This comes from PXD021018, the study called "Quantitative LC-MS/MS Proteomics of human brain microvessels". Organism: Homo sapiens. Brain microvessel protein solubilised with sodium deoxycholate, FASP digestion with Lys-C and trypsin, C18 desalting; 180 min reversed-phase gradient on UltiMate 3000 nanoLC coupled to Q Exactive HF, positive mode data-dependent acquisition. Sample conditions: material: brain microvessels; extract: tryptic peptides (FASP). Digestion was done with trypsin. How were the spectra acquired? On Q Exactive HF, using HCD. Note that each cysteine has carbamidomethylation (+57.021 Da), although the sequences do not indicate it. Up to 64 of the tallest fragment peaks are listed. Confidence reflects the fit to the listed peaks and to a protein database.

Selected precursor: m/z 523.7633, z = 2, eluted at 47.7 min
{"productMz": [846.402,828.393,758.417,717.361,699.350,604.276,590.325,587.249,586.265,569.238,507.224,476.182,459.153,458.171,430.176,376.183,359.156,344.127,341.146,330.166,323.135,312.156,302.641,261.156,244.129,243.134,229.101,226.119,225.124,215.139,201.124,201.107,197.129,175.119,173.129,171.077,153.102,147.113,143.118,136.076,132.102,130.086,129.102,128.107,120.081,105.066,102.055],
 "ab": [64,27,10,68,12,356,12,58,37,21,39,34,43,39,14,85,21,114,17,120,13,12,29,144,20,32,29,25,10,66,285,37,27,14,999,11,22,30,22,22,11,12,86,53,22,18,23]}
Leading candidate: SIELPMDNK
Conf.: 0.99
Lower-ranked matches: none
Modifications: none | Calculated mass: 1045.5114 Da | Mass error: +0.6 ppm | Backbone bonds with an ion: 7 of 8 | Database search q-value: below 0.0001 | Species: Homo sapiens
Assigned peaks: 102.055 imm E, 129.102 y1-H2O, 130.086 y1-NH3, 147.113 y1, 173.129 a2, 201.107 internal-PM-CO, 201.124 b2, 215.139 internal-IE-CO, 225.124 internal-IE-H2O, 229.101 internal-PM, 243.134 internal-IE, 244.129 y2-NH3, 261.156 y2, 302.641 y5++, 312.156 b3-H2O, 330.166 b3, 344.127 internal-PMD, 359.156 y3-NH3, 376.183 y3, 458.171 internal-PMDN, 507.224 y4, 586.265 y5-H2O, 587.249 y5-NH3, 604.276 y5, 699.350 y6-H2O, 717.361 y6, 828.393 y7-H2O, 846.402 y7